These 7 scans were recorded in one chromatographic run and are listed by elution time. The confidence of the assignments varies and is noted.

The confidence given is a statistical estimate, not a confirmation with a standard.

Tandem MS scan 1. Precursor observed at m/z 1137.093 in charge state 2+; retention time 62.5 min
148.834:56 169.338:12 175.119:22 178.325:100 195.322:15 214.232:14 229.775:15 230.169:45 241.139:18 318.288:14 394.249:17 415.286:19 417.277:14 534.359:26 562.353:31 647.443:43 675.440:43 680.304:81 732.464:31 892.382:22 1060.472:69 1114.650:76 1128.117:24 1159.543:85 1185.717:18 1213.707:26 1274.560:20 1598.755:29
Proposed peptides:
#1 K[TMT6plex]GFIGPGIDVPAPDMSTGER 98%
Modifications: a TMT 6/10/11-plex tag on K1; Bonds covered: 10 of 19
Ion assignments:
175.12	y1
680.30	y6
892.38	y8
1060.47	y10
1159.54	y11
1274.56	y12
1598.76	y16
415.29	b2
562.35	b3
675.44	b4
732.46	b5
1114.65	b9
1213.71	b10
534.36	a3
647.44	a4
1185.72	a10
230.17	intact tag

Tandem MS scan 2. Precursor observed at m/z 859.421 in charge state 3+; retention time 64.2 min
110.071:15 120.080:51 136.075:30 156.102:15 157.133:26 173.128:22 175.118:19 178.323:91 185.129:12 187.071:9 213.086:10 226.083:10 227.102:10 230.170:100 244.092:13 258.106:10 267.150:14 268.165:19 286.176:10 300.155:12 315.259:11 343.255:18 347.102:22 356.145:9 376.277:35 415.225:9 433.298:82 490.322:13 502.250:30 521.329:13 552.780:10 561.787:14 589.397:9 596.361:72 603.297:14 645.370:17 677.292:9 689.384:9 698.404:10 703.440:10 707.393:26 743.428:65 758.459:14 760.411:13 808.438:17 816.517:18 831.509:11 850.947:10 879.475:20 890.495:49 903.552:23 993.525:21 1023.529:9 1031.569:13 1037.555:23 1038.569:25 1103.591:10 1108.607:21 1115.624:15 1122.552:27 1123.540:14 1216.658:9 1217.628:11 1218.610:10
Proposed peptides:
#1 K[TMT6plex]YGETANEC[Carbamidomethyl]GEAFFFYGK[TMT6plex] 99%
Modifications: a TMT 6/10/11-plex tag on K1, carbamidomethylation on C9 and a TMT 6/10/11-plex tag on K18; Bonds covered: 13 of 17
Ion assignments:
376.28	y1
433.30	y2
596.36	y3
743.43	y4
890.50	y5
1037.56	y6
1108.61	y7
521.33	b2
707.39	b4
808.44	b5
879.48	b6
993.53	b7
1122.55	b8
561.79	b8^2
689.38	b4-H2O
552.78	b8-H2O^2
187.07	int GE
226.08	int NE-H2O
244.09	int NE
258.11	int GEA
347.10	int EC[Carbamidomethyl]G
120.08	imm F
136.08	imm Y
230.17	intact tag

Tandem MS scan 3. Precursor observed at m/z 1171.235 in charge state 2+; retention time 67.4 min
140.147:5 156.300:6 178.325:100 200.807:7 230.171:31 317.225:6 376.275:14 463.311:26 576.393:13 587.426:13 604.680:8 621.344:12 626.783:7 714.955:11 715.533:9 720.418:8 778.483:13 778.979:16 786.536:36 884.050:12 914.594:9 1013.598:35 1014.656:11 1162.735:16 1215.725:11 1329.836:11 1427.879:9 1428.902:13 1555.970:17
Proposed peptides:
#1 [TMT6plex]-KK[TMT6plex]ELEEIVQPIISK[TMT6plex] 60%
#2 K[TMT6plex]K[TMT6plex]ELEEIVQPIISK[TMT6plex] 35%
Ion assignments (best match):
376.28	y1
463.31	y2
576.39	y3
786.54	y5
914.59	y6
715.53	b2
1215.73	b6
1427.88	b8
1555.97	b9
778.48	b9^2
1162.74	p-NH3^2
230.17	intact tag
778.98	b9^2 13C

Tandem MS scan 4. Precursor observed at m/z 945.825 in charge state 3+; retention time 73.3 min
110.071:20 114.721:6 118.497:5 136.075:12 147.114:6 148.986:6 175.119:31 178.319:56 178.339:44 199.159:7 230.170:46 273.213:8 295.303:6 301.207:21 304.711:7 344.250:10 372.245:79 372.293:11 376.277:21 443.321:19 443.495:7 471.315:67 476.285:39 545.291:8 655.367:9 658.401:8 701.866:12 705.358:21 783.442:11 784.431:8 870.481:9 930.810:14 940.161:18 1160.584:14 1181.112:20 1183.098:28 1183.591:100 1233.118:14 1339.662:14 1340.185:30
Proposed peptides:
#1 [TMT6plex]-AAVPSGASTGIYEALELRDNDK[Lactyl]TR 35%
Ion assignments:
175.12	y1
476.29	y3
705.36	y5
545.29	y8^2
701.87	y11^2
1183.10	y21^2
301.21	b1
372.25	b2
471.32	b3
783.44	b7
870.48	b8
273.21	a1
344.25	a2
443.32	a3
940.16	p-NH3^3
136.08	imm Y
230.17	intact tag

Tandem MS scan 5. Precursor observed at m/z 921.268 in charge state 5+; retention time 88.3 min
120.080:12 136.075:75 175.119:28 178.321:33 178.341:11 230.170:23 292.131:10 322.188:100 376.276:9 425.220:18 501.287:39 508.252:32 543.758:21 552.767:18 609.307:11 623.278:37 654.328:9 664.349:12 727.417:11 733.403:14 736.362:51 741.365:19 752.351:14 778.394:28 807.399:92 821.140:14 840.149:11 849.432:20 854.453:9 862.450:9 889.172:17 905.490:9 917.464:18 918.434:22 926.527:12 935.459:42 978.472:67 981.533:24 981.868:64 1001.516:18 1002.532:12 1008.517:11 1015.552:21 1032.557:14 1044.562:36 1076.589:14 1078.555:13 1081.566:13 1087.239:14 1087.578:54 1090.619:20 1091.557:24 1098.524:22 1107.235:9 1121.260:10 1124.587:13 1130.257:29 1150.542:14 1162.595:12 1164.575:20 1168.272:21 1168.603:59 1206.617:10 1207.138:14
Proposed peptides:
#1 [TMT6plex]-GVDYNAEIPFEK[TMT6plex]K[TMT6plex]PALGFYDTSEENYQALDADFR with an M+2 precursor 95%
Modifications: a TMT 6/10/11-plex tag on the N-terminus, a TMT 6/10/11-plex tag on K12 and a TMT 6/10/11-plex tag on K13; Bonds covered: 17 of 33
Ion assignments:
175.12	y1
322.19	y2
508.25	y4
623.28	y5
736.36	y6
807.40	y7
935.46	y8
1098.52	y9
501.29	b3
664.35	b4
778.39	b5
849.43	b6
978.47	b7
1091.56	b8
981.53	b20^3
1087.24	b23^3
1130.26	b24^3
1168.27	b25^3
918.43	y8-NH3
917.46	p-NH3^5
292.13	int YQ
120.08	imm F
136.08	imm Y
230.17	intact tag
981.87	b20^3 13C
1087.58	b23^3 13C
1168.60	b25^3 13C

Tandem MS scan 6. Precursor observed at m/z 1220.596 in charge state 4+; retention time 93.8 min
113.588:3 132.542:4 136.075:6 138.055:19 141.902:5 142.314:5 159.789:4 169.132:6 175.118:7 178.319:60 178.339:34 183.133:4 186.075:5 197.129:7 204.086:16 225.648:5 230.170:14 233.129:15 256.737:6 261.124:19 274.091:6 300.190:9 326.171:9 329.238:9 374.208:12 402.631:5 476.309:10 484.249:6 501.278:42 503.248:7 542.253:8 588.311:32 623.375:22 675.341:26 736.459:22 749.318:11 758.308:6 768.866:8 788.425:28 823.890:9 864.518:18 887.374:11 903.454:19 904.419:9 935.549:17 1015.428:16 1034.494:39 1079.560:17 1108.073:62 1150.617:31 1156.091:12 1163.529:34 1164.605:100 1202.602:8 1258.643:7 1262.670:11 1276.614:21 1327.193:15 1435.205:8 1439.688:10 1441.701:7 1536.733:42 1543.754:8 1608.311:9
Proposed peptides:
#1 [TMT6plex]-VFFIQAC[Carbamidomethyl]QGDNYQK[TMT6plex]GIPVETDSEEQPYLEMDLSSPQTR with an M+1 precursor 98%
Modifications: a TMT 6/10/11-plex tag on the N-terminus, carbamidomethylation on C7 and a TMT 6/10/11-plex tag on K14; Bonds covered: 22 of 37
Ion assignments:
175.12	y1
501.28	y4
588.31	y5
675.34	y6
788.43	y7
903.45	y8
1034.49	y9
1163.53	y10
1276.61	y11
1439.69	y12
1536.73	y13
768.87	y13^2
329.24	b1
476.31	b2
623.38	b3
736.46	b4
864.52	b5
935.55	b6
1079.56	b14^2
1108.07	b15^2
1164.61	b16^2
1262.67	b18^2
1327.19	b19^2
484.25	y4-NH3
823.89	y14-H2O^2
1156.09	b16-NH3^2
169.13	int PV-CO
197.13	int PV
233.13	int PY-CO
261.12	int PY
326.17	int PVE
374.21	int PYL
503.25	int PYLE
749.32	int PYLEMD
136.08	imm Y
230.17	intact tag

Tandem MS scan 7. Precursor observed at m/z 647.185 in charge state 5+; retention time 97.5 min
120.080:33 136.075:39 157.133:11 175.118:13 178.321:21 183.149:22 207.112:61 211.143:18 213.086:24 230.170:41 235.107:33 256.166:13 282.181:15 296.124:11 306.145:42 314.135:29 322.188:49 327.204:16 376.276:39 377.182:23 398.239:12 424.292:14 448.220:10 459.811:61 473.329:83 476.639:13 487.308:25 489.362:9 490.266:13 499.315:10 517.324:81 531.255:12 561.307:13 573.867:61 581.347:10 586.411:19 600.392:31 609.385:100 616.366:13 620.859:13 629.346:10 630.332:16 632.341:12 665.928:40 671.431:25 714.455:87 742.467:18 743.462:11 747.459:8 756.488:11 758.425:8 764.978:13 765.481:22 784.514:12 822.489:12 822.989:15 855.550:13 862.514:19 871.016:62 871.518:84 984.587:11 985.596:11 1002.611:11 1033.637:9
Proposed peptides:
#1 AYAALAALEK[TMT6plex]LFPDTPLALDANK[TMT6plex]K[TMT6plex] 99%
Modifications: a TMT 6/10/11-plex tag on K10, a TMT 6/10/11-plex tag on K23 and a TMT 6/10/11-plex tag on K24; Bonds covered: 18 of 23
Ion assignments:
376.28	y1
424.29	y3^2
459.81	y4^2
1033.64	y5
517.32	y5^2
573.87	y6^2
609.39	y7^2
665.93	y8^2
714.46	y9^2
476.64	y9^3
764.98	y10^2
822.49	y11^2
871.02	y12^2
235.11	b2
306.15	b3
377.18	b4
490.27	b5
561.31	b6
632.34	b7
616.37	b10^2
207.11	a2
183.15	int PL-CO
211.14	int PL
213.09	int PD
256.17	int AAL
282.18	int PLA
296.12	int PDT-H2O
314.14	int PDT
327.20	int AALA
487.31	int EK[TMT6plex]
600.39	int LEK[TMT6plex]
671.43	int ALEK[TMT6plex]
747.46	int EK[TMT6plex]LF
120.08	imm F
136.08	imm Y
230.17	intact tag
765.48	y10^2 13C
822.99	y11^2 13C
871.52	y12^2 13C

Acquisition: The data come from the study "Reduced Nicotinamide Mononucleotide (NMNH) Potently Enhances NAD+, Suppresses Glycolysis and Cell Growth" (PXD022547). The sample material stems from Homo sapiens. The sample: material: cultured cells. The protease used was trypsin. MS2 spectra: HCD, acquired on Orbitrap Fusion Lumos.